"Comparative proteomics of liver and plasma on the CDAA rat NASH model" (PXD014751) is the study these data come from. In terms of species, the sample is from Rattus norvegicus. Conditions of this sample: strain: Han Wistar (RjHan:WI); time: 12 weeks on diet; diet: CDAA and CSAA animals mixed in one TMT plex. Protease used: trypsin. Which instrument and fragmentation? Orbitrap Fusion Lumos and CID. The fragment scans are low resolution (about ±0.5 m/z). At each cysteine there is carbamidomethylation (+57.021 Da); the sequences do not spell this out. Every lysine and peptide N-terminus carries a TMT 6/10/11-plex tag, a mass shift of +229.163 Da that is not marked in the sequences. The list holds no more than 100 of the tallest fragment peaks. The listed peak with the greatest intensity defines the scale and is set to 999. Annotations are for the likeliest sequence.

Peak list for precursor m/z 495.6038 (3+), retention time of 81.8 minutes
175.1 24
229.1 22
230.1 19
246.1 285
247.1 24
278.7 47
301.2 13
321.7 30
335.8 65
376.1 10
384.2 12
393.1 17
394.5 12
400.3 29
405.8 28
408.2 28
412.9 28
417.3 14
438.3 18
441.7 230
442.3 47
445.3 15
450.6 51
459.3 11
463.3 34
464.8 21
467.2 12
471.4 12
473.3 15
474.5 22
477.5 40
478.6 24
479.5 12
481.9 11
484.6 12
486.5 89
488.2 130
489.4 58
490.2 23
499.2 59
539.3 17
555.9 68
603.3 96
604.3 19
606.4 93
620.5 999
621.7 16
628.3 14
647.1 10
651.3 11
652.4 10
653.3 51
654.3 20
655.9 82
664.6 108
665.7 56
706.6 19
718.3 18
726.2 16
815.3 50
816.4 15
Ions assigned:
y1 +R: 175.1
y2 +A: 246.1
y4 +LE: 488.2
y5 +D: 603.3
y7 +PD: 815.3
y7²⁺: 408.2
b2 +AV: 400.3
b3²⁺ +R: 278.7
b4²⁺ +N: 335.8
b6²⁺ +PD: 441.7
b7²⁺ +D: 499.2
b8²⁺ +L: 555.9
b9²⁺ +E: 620.5
b10²⁺ +A: 655.9
y2-NH3: 229.1
b4-NH3: 653.3
y4 M+1: 489.4
y5 M+1: 604.3
b4-NH3 M+1: 654.3
y7 M+1: 816.4
Leading candidate: AVRNPDDLEAR
ID confidence: 0.99
Mods: only the fixed ones
Mass error: -3.4 ppm
Cleavages seen: 8 of 10
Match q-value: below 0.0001
Source protein: Hydroxyacid-oxoacid transhydrogenase, mitochondrial (Adhfe1, Q4QQW3)
Position in protein: 297-307
Protein's organism: Rattus norvegicus
Neutral mass: 1483.790 Da